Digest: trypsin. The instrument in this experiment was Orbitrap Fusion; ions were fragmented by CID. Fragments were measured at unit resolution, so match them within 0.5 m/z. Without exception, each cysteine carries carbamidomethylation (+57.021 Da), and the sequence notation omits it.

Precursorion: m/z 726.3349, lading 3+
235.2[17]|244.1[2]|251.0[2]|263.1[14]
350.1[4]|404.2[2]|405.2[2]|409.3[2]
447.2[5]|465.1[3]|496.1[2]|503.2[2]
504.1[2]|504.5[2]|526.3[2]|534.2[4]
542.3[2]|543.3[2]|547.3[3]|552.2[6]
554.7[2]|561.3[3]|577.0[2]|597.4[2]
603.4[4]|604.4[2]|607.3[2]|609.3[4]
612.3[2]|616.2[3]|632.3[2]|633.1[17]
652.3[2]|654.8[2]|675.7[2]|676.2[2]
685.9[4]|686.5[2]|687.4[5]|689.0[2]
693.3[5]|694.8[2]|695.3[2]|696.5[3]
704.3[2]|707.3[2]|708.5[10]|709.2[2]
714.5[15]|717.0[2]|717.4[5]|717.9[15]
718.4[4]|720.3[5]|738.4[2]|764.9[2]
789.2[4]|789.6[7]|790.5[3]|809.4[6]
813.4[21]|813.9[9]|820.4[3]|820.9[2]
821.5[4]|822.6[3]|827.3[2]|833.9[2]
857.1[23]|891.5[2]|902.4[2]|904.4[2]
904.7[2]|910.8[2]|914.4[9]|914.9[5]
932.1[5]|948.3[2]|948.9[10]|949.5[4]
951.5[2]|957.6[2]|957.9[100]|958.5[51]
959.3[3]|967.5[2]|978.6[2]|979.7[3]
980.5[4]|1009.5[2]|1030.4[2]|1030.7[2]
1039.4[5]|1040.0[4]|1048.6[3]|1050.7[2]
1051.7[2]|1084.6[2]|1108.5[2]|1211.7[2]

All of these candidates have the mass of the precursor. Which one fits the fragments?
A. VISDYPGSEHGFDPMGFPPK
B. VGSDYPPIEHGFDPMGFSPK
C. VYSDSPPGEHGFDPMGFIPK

Answer: C

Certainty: 0.99
Ions assigned: {"235.2": "a2", "244.1": "y2", "263.1": "b2", "350.1": "b3", "447.2": "b4-H2O", "465.1": "b4", "534.2": "b5-H2O", "552.2": "b5", "561.3": "y5", "633.1": "y18-H2O+++", "694.8": "b13++", "813.4": "y15++", "857.1": "y16++", "914.4": "y17++ or b9-H2O", "948.9": "y18-H2O++", "957.9": "y18++", "1039.4": "y19++"}